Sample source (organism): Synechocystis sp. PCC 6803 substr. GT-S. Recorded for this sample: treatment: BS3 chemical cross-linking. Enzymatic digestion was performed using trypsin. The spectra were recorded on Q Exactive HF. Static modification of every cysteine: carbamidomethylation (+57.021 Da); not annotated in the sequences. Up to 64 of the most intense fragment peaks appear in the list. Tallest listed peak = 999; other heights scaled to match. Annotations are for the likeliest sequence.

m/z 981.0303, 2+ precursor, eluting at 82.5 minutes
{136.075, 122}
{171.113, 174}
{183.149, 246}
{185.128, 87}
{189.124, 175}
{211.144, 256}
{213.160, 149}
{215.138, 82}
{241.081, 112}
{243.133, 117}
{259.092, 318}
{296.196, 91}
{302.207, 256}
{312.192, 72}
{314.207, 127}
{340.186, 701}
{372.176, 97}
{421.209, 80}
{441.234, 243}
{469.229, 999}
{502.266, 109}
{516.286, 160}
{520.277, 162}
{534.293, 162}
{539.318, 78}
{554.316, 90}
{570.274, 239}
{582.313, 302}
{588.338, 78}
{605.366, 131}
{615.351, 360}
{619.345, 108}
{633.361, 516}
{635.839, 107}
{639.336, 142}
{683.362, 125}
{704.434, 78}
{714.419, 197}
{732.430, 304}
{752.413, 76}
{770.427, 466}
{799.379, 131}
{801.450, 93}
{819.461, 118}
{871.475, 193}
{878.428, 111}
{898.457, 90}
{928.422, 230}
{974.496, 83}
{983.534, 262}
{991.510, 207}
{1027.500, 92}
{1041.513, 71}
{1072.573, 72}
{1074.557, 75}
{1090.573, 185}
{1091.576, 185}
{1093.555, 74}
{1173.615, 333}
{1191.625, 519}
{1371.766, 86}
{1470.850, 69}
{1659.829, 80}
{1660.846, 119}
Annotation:
mz,ion
189.124,y2
302.207,y3
770.427,y7
871.475,y8
213.160,b2
314.207,b3
534.293,b5
633.361,b6
732.430,b7
819.461,b8
991.510,b10
1090.573,b11
1191.625,b12
171.113,y2-H2O
752.413,y7-H2O
296.196,b3-H2O
516.286,b5-H2O
615.351,b6-H2O
714.419,b7-H2O
801.450,b8-H2O
1072.573,b11-H2O
1173.615,b12-H2O
605.366,a6
704.434,a7
183.149,int PI-CO
211.144,int PI
215.138,int IE-CO
241.081,int EE-H2O
243.133,int IE
259.092,int EE
312.192,int TPI
340.186,int PIE
372.176,int IEE
421.209,int VTYG
441.234,int TPIE
469.229,int PIEE
582.313,int PIEEI
639.336,int PIEEIG
136.075,Y immonium
1091.576,b11 iso1
Suggested sequence: LVTYGVVSGDVTPIEEIGL
Confidence in the match: firm
Mods: none | Calculated mass: 1960.0405 Da | Mass error: +2.8 ppm | Explained intensity: 77% | Bonds covered: 11 of 18 | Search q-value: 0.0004 | Species: Synechocystis sp. | Neutral mass: 1960.046 Da | Specificity: one end was not made by the enzyme